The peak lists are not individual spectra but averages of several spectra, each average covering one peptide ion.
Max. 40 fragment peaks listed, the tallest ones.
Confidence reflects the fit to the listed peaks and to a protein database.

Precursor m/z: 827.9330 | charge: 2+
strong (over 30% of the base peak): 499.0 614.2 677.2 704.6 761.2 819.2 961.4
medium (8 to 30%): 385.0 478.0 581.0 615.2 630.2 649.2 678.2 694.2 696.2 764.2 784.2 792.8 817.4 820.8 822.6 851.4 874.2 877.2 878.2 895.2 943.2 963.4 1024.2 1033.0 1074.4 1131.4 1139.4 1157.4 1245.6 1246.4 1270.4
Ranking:
1. VFYNGISLFDNPIR, 0.99
Formula: C78H115N19O21 | Monoisotopic mass: 1653.8515 Da | Explained intensity: 74% | Order taken from the database: V1-F2, P12-R14
Labelled peaks: y8 961.4 | prec-H2O 2+ 819.2 | y6 761.2 | y12 2+ 704.6 | y4 499.0 | b6-NH3 677.2 | y5 614.2 | y3 385.0 | y7 874.2 | y10 1131.4 | b11 1270.4 | b8-NH3 877.2 | b7-NH3 764.2 | b6-NH3 isotope 678.2 | y9 1074.4 | b6 694.2 | y11 1245.6 | b9-NH3 1024.2 | b5 581.0 | y5 isotope 615.2 | b8-NH3 isotope 878.2 | b10-NH3 1139.4

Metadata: The biological material was derived from Danio rerio. Spectra were acquired by CID fragmentation. Low-resolution MS/MS; allow 0.5 m/z on fragment masses.